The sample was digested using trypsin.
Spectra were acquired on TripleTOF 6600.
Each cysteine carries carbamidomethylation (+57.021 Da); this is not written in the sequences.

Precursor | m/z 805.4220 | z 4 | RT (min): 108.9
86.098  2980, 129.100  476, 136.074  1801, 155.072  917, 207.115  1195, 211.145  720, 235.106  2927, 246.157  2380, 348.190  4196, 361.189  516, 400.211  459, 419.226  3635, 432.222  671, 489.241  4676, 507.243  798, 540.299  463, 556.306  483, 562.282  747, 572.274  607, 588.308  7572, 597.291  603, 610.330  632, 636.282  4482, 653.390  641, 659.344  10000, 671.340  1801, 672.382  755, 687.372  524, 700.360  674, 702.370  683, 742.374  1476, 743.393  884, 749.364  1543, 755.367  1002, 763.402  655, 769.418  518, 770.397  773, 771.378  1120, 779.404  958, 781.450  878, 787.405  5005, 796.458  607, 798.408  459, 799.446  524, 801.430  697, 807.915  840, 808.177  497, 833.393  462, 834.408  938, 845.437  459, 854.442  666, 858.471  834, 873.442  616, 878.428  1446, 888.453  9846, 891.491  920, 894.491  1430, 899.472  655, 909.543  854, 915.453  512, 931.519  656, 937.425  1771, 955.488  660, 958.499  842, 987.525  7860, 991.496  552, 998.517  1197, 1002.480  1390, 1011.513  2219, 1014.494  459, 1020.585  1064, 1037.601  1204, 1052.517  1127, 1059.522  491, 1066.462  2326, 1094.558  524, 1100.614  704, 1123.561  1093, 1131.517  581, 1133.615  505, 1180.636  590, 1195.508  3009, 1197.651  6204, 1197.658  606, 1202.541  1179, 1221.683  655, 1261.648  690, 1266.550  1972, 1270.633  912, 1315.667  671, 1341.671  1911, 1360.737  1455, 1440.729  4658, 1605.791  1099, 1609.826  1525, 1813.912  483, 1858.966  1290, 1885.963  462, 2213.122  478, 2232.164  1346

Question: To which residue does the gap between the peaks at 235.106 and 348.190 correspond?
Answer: With a residue mass of 113.084, leucine or isoleucine (L/I) matches the gap of 113.084.

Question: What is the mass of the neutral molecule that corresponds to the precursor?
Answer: 3217.659 Da, the result of (m/z minus 1.00728) times 4.

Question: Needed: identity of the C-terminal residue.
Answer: The residue is arginine (R).

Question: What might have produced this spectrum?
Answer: AYLAPGLNAVFSEHAFAVYPIVTQAVGADAR
Conf.: high

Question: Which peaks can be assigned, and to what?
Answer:
m/z 246.157: y2
m/z 361.189: y3
m/z 432.222: y4
m/z 489.241: y5
m/z 588.308: y6
m/z 659.344: y7
m/z 787.405: y8
m/z 888.453: y9
m/z 987.525: y10
m/z 1100.614: y11
m/z 1197.658: y12
m/z 1360.737: y13
m/z 1885.963: y18
m/z 235.106: b2
m/z 348.190: b3
m/z 419.226: b4
m/z 771.378: b15++
m/z 1858.966: b18
m/z 1011.513: b19++
m/z 2232.164: b21
m/z 1180.636: y12-NH3
m/z 854.442: b9-NH3
m/z 1315.667: b13-H2O
m/z 207.115: a2
m/z 1609.826: parent++
m/z 211.145: PI internal
m/z 86.098: immonium L/I
m/z 136.074: immonium Y
Apparently also in the isolation window: QKPITDLLQLAEEMGIENM(ox)AR (3+, m/z 806.08): y6 749.364, b7 796.458, b8 909.543, y8 937.425, b9 1037.601, y9 1066.462, y10 1195.508, y11 1266.550